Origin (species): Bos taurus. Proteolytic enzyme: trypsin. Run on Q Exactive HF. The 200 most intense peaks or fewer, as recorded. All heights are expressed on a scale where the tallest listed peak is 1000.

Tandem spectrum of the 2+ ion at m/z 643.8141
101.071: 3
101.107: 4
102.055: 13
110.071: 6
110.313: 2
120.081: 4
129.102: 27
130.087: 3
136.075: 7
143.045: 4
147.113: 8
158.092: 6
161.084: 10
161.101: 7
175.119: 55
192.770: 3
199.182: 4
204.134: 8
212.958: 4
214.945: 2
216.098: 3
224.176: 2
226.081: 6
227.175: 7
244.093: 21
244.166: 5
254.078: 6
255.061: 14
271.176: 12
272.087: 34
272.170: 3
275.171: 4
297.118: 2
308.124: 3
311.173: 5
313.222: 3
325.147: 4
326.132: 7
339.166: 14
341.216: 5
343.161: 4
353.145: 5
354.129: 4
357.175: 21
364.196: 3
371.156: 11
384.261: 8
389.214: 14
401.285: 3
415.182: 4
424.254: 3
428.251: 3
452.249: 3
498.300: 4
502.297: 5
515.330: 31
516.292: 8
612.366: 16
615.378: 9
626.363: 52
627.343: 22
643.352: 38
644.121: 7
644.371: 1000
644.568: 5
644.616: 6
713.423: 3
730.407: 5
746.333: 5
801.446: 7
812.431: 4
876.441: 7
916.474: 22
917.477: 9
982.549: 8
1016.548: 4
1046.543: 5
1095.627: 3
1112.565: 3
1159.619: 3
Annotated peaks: 147.11 y1 +K, 204.13 y2 +G, 275.17 y3 +A, 389.21 y4 +N, 502.30 y5 +I, 615.38 y6 +L, 730.41 y7 +D, 801.45 y8 +A, 916.47 y9 +D, 143.05 b1 +(fo)-N, 272.09 b2 +E, 371.16 b3 +V, 129.10 y1-H2O, 130.09 y1-NH3, 254.08 b2-H2O, 255.06 b2-NH3, 353.15 b3-H2O, 354.13 b3-NH3, 244.09 a2, 343.16 a3, 341.22 internal LIN, 415.18 internal EVDA, 101.11 K immonium, 102.06 E immonium, 917.48 y9 13C
Hits:
1) (fo)-NEVDADLINAGK, moderate, 70%
Observed mass: 1285.614 Da